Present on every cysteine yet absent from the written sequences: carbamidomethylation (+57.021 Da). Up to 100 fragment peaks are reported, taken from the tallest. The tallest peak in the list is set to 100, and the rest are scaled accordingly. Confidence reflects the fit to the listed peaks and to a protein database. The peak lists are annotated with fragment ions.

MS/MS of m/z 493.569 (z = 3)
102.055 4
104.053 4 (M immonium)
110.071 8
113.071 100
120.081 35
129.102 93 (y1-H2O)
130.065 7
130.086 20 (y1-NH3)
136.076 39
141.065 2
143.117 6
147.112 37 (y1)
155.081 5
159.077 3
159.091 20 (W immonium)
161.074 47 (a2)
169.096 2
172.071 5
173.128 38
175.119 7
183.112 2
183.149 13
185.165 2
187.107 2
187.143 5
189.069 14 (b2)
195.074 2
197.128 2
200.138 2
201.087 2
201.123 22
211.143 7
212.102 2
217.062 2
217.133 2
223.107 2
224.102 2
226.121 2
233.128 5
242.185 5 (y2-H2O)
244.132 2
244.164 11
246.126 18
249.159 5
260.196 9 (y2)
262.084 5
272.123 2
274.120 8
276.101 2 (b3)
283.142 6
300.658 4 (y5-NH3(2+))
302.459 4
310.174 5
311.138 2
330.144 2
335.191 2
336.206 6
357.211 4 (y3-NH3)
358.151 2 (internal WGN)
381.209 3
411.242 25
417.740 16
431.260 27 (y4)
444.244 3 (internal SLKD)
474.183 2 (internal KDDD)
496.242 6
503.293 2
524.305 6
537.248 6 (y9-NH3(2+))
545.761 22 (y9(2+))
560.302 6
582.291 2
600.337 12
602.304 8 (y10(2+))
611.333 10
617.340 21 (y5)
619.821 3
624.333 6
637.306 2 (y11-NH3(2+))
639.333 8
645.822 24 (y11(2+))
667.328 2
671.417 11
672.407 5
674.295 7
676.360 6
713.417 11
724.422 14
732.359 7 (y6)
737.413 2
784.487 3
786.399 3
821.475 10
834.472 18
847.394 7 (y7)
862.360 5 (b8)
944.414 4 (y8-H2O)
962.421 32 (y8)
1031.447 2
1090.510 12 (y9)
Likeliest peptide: GMSLKDDDWGNIK
Estimated probability: 0.99
Mods: none
Formula: C63H99N17O22S
Theoretical neutral mass: 1477.6871 Da
Cleavages seen: 10 of 12
Probably mixed in: M[+15.9949]NVDGLPLKDSFK [z=3] - 262.084 b2, 381.209 y3, 496.242 y4, 624.333 y5, 737.413 y6, 834.472 y7

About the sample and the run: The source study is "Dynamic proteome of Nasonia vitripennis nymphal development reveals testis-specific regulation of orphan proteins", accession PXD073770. Species sampled: Nasonia vitripennis. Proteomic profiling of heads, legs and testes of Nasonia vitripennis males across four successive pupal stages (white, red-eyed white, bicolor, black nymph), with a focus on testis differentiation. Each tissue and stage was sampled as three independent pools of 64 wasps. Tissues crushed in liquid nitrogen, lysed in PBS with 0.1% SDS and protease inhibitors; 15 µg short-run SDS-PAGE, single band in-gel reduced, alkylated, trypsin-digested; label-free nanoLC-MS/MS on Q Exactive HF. Digestion of the proteins employed trypsin. These spectra were measured on Q Exactive HF.